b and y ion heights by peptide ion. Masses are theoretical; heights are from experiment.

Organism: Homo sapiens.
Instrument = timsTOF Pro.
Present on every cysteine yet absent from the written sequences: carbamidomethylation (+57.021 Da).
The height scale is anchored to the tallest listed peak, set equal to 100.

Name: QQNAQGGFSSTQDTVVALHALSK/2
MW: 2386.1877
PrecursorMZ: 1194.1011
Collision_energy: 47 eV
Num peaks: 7
442.204 96 b(4)
555.325 100 y(5)
739.446 84 y(7)
838.515 71 y(8)
937.583 66 y(9)
1153.658 94 y(11)
1382.764 61 y(13)

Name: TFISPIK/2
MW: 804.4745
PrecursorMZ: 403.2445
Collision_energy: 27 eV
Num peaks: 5
357.250 45 y(3)
444.282 100 y(4)
546.292 29 b(5)
557.366 63 y(5)
704.434 42 y(6)

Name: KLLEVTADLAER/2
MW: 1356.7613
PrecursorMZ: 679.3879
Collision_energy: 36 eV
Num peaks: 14
304.162 94 y(2)
484.313 38 b(4)
488.283 51 y(4)
583.381 30 b(5)
674.347 77 y(6)
684.429 30 b(6)
775.394 41 y(7)
870.493 39 b(8)
874.463 100 y(8)
1003.505 15 y(9)
1054.614 25 b(10)
1116.589 48 y(10)
1183.657 29 b(11)
1229.674 35 y(11)